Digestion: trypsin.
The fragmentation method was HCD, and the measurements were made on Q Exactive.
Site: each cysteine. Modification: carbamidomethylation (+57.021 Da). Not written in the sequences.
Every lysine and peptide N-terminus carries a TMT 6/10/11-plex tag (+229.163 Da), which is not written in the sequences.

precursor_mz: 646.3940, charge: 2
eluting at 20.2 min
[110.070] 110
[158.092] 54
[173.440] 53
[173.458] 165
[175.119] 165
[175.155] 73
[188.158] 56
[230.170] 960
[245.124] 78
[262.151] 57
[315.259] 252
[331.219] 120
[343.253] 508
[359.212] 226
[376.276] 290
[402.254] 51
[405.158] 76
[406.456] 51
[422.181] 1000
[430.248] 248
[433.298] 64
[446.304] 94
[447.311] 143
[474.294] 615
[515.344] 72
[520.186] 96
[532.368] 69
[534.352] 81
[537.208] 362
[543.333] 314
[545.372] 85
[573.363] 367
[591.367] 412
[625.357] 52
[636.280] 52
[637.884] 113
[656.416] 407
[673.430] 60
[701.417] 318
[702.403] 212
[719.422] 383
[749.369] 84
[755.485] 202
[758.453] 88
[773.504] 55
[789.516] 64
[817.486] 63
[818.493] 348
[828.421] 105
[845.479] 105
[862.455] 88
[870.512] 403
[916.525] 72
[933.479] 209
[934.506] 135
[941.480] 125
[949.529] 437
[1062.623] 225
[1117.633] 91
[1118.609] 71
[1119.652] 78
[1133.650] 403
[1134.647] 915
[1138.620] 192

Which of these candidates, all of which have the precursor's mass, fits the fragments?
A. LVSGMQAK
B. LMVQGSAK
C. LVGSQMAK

Option B. Series b and y, matched ions: 6 for A, 14 for B and 6 for C.

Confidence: almost certain
Assigned peaks:
  376.276 y1
  447.311 y2
  534.352 y3
  591.367 y4
  719.422 y5
  818.493 y6
  949.529 y7
  343.253 b1
  474.294 b2
  573.363 b3
  701.417 b4
  758.453 b5
  845.479 b6
  916.525 b7
  702.403 y5-NH3
  315.259 a1
  446.304 a2
  545.372 a3
  673.430 a4
  817.486 a6
  637.884 parent-NH3 2+
  230.170 whole tag